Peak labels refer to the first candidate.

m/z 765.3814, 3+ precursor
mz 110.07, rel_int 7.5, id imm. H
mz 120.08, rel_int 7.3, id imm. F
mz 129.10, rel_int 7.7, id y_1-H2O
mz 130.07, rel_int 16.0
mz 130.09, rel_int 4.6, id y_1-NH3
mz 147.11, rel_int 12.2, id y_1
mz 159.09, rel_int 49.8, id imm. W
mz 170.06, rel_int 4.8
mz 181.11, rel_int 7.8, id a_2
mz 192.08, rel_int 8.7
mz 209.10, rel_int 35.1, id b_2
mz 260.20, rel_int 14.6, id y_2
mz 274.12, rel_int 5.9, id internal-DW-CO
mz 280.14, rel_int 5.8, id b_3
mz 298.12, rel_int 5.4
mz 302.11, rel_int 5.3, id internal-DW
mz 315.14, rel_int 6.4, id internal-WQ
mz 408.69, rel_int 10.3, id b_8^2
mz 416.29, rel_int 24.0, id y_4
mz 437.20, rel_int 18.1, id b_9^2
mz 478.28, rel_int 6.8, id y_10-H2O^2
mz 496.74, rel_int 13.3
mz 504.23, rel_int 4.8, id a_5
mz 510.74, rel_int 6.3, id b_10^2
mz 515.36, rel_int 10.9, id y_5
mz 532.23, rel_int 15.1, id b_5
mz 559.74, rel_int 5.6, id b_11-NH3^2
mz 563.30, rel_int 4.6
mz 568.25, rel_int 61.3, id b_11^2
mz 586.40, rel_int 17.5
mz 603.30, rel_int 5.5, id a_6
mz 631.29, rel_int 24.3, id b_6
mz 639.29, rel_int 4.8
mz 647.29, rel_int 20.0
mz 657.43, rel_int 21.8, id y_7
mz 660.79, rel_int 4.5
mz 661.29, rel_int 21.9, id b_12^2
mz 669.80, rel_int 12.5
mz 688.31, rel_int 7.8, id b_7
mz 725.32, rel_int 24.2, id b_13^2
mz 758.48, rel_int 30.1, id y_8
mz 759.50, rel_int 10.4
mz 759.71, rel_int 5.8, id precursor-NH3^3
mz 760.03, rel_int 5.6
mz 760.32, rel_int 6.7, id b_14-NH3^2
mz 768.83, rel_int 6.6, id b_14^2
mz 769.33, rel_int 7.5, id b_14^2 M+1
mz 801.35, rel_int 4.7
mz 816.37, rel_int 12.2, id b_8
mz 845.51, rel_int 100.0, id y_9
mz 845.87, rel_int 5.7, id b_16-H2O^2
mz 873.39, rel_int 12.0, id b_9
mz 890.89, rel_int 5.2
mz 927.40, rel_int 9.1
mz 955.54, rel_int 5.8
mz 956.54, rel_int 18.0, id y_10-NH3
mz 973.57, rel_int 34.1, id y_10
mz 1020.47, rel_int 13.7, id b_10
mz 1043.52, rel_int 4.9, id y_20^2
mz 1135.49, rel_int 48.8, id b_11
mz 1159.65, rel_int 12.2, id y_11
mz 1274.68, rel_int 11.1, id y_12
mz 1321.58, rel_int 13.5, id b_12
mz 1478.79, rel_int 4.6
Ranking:
1. AHADHVGQGFDWQSTAAVGVLK (0.99)
Molecular formula: C102H152N30O31
Calculated monoisotopic mass: 2293.1240 Da
Precursor mass error: -0.7 ppm
Cleavages seen: 17 of 21
From protein: Lysine-specific demethylase 9 (RSBN1, Q5VWQ0)
Position in protein: 581-602
Taxon: Homo sapiens
Residues the ladder does not order: A1-H2, D4-H5, G19-V20

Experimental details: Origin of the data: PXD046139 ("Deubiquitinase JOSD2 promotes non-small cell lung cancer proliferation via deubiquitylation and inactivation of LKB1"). Source organism: Homo sapiens. Sample details: material: cell lysate affinity pull-down. The protease used was trypsin. Instrument and fragmentation method: Q Exactive Plus, HCD.